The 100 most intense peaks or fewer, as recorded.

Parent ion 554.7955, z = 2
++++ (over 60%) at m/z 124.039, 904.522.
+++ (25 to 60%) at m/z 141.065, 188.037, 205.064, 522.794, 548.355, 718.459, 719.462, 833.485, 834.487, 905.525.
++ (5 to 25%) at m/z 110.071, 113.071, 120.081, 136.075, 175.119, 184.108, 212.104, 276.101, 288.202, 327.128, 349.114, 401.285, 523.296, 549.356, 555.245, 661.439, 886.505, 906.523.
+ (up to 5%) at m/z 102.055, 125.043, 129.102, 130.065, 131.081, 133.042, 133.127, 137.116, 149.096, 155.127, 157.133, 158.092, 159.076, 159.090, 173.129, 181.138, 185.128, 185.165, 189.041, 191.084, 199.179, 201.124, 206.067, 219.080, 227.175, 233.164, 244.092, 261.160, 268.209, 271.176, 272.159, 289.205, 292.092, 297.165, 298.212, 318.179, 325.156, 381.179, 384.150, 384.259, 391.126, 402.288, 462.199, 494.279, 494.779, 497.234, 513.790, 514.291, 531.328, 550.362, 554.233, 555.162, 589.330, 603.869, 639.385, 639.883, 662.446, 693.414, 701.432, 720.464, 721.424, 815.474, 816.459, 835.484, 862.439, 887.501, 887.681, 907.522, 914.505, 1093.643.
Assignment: GM[Oxidation]ADGLFLLR
Confidence in the match: firm
Other candidates: none
PTMs: oxidation on M2
Chemical formula: C49H81N13O14S
Calculated monoisotopic mass: 1107.5747 Da
Precursor error: +1.6 ppm
Bond coverage: 8 of 9
Residues whose order the peaks leave open: G1-M2
Identified fragments: 120.081 = Imm-F | 141.065 = b2-CH4SO | 158.092 = y1-NH3 | 175.119 = y1 | 191.084 = int(M[Oxidation]A-CO) | 199.179 = int(LL-CO) | 205.064 = b2 | 206.067 = b2 M+1 | 212.104 = b3-CH4SO | 219.080 = int(M[Oxidation]A) | 227.175 = int(LL) | 233.164 = int(LF-CO) | 244.092 = int(ADG) | 261.160 = int(LF) | 271.176 = y2-NH3 | 276.101 = b3 | 288.202 = y2 | 289.205 = y2 M+1 | 318.179 = int(GLF) | 327.128 = b4-CH4SO | 384.150 = b5-CH4SO | 384.259 = y3-NH3 | 391.126 = b4 | 401.285 = y3 | 402.288 = y3 M+1 | 497.234 = b6-CH4SO | 522.794 = parent-CH4SO²⁺ | 523.296 = parent-CH4SO²⁺ M+1 | 531.328 = y4-NH3 | 548.355 = y4 | 549.356 = y4 M+1 | 550.362 = y4 M+2 | 661.439 = y5 | 662.446 = y5 M+1 | 701.432 = y6-NH3 | 718.459 = y6 | 719.462 = y6 M+1 | 720.464 = y6 M+2 | 815.474 = y7-H2O | 816.459 = y7-NH3 | 833.485 = y7 | 834.487 = y7 M+1 | 835.484 = y7 M+2 | 886.505 = y8-H2O | 887.501 = y8-H2O M+1 | 904.522 = y8 | 905.525 = y8 M+1 | 906.523 = y8 M+2 | 907.522 = y8 M+3

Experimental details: This sample is of Homo sapiens origin. Acquired with HCD fragmentation.